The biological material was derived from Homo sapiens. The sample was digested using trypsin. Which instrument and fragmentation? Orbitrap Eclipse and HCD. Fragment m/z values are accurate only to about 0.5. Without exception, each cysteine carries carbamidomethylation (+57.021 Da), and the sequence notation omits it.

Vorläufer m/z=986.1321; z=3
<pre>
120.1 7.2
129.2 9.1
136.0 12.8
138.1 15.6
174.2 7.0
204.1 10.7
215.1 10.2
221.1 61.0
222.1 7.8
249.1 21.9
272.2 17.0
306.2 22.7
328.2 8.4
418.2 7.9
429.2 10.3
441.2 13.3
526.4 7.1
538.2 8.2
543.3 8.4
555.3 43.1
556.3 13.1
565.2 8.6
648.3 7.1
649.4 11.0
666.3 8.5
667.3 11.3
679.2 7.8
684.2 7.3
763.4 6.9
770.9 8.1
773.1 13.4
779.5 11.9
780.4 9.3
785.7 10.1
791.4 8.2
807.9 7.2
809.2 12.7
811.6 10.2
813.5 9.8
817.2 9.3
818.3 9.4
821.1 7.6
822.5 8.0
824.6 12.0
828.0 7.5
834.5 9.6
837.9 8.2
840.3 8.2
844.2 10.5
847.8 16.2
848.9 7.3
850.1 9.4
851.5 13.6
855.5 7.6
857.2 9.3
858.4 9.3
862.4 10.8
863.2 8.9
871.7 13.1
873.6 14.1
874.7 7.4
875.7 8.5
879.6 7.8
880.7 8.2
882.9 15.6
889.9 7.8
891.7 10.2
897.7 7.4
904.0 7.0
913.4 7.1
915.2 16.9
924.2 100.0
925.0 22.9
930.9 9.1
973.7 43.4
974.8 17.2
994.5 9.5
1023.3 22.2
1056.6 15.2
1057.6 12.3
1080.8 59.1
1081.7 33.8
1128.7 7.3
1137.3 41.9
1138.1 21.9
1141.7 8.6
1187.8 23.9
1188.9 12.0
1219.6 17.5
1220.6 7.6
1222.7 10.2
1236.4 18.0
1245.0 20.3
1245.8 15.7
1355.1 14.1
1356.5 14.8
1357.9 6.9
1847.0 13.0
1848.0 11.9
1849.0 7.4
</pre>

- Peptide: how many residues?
  A total of 26 residues.

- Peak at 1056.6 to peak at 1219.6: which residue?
  The two peaks differ by 163.0; this matches tyrosine (Y), residue mass 163.1.

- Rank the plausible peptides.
  TFGYNTIDVVPTYEHYANSTQPGEPR
Estimated confidence: 0.99

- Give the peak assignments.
  Imm-F	120.1
Imm-Y	136.0
a2	221.1
b2	249.1
y2	272.2
b3	306.2
y4-NH3 or a4	441.2
y5-NH3	538.2
y5	555.3
y5 13C	556.3
b5-H2O	565.2
y17³⁺	649.4
b6-H2O or y6-NH3	666.3
b6-NH3	667.3
b6	684.2
y15²⁺	875.7
y16²⁺	924.2
y17²⁺	973.7
b9-NH3	994.5
y18²⁺	1023.3
y10	1056.6
y10 13C	1057.6
y19²⁺	1080.8
y20²⁺	1137.3
y21²⁺	1187.8
y11	1219.6
y11 13C	1220.6
y22²⁺	1245.0

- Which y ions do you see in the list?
  y2, y5, y10, y11, y15, y16, y17, y18, y19, y20, y21 and y22.

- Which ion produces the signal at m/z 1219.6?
  What appears at m/z 1219.6 is y11, namely the last 11 residues (YANSTQPGEPR), charge 1+.